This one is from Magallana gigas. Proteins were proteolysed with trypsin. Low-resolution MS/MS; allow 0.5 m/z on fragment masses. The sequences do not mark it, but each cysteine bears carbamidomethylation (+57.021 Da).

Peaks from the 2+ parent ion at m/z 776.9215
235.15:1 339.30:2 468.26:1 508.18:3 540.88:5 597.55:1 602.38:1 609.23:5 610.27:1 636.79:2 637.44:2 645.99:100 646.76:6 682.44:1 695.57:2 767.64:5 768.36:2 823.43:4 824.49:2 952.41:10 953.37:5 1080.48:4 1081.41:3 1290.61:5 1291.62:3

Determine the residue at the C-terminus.
R, arginine.

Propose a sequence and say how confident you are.
YVPLKETITGFER (99%)

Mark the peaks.
a2 235.15
y4 508.18
y9 2+ 540.88
y5 609.23
y5 M+1 610.27
y11 2+ 645.99
y7 823.43
y7 M+1 824.49
y8 952.41
y8 M+1 953.37
y9 1080.48
y9 M+1 1081.41
y11 1290.61
y11 M+1 1291.62

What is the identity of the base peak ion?
For m/z 645.99, the assignment is y11 2+: the last 11 residues (PLKETITGFER), charge 2+.